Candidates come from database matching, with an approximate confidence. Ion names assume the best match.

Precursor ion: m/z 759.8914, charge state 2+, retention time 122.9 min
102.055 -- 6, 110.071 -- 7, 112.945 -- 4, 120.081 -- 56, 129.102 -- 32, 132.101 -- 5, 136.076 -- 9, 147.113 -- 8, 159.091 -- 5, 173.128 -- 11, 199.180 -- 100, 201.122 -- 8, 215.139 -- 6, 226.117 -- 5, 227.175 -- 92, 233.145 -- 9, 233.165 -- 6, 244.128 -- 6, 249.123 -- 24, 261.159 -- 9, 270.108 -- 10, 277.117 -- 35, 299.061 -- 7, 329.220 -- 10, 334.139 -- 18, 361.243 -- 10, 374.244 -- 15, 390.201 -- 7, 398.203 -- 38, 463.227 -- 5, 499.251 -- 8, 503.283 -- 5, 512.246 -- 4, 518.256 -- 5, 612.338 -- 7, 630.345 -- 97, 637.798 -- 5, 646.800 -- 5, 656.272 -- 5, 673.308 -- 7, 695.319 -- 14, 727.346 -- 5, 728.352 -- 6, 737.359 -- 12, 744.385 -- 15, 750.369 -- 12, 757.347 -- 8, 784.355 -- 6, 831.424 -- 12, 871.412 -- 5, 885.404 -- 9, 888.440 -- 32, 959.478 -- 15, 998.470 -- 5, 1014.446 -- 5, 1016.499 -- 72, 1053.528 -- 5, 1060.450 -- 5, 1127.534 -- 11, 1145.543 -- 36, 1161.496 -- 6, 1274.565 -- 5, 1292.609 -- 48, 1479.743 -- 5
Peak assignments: 132.101 is y1, 361.243 is y3, 630.345 is y6, 744.385 is y7, 831.424 is y8, 888.440 is y9, 959.478 is y10, 1016.499 is y11, 1145.543 is y12, 1292.609 is y13, 227.175 is b2, 374.244 is b3, 503.283 is b4, 215.139 is y2-H2O, 612.338 is y6-H2O, 871.412 is y9-NH3, 1127.534 is y12-H2O, 637.798 is y13-H2O^2, 199.180 is a2, 233.165 is int LF-CO, 244.128 is int DK, 249.123 is int FE-CO, 261.159 is int LF, 270.108 is int PGD, 277.117 is int FE, 334.139 is int FEG, 390.201 is int LFE, 398.203 is int PGDK, 499.251 is int PGDKT, 102.055 is imm(E), 120.081 is imm(F)
Assignment: LLFEGAGSNPGDKTL
Assignment confidence: high
Other candidates: none close
Modified residues: none | Calculated monoisotopic mass: 1517.7726 Da | Backbone bonds with an ion: 10 of 14 | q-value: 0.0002 | Species: Homo sapiens | Specificity: one end was not made by the enzyme | Order not fixed by the main ion series: P10-D12, K13-T14

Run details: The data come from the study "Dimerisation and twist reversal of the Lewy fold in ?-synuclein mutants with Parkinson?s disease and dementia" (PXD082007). This sample is of Homo sapiens origin. Sample details: material: brain; extract: sarkosyl-insoluble fraction; method: label-free LC-MS/MS, Q Exactive Plus. The digestion used trypsin. Fragmentation: HCD.